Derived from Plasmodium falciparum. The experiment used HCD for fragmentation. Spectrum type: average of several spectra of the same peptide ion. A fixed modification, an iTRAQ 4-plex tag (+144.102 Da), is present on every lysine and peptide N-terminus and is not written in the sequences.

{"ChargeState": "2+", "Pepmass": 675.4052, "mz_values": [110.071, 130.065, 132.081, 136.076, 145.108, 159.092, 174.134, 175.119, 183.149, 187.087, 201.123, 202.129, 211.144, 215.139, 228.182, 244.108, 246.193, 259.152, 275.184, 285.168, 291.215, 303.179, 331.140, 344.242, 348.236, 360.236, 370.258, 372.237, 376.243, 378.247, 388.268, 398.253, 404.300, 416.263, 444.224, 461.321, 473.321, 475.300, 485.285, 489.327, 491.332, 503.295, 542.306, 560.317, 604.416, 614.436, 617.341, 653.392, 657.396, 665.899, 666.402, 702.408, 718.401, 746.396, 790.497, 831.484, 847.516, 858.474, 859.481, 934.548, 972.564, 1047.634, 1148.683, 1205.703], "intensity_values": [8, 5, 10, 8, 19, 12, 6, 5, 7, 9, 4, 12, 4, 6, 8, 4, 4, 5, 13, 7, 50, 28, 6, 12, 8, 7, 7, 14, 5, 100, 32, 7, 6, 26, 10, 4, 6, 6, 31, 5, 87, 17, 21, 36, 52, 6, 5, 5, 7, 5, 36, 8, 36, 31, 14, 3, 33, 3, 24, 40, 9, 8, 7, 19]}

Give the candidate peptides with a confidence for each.
1. GTLSGWILSK | confident

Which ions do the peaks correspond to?
378.247 (y2) | 491.332 (y3) | 604.416 (y4) | 291.215 (y1) | 934.548 (y7) | 718.401 (a6) | 560.317 (b5) | 666.402 (p-H2O^2) | 847.516 (y6) | 388.268 (a3) | 485.285 (b4-H2O) | 746.396 (b6) | 303.179 (b2) | 416.263 (b3) | 859.481 (b7) | 542.306 (b5-H2O) | 145.108 (tag ion) | 503.295 (b4) | 790.497 (y5) | 275.184 (a2) | 159.092 (W immonium) | 202.129 (b1) | 444.224 (internal-LSGW) | 972.564 (b8) | 1047.634 (y8) | 285.168 (b2-H2O) | 1148.683 (y9) | 360.236 (y2-H2O) | 398.253 (b3-H2O) | 475.300 (a4) | 215.139 (internal-TL) | 174.134 (a1) | 331.140 (internal-SGW) | 473.321 (y3-H2O) | 244.108 (internal-GW) | 201.123 (internal-LS) | 831.484 (a7)

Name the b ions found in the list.
b1, b2, b3, b4, b5, b6, b7 and b8.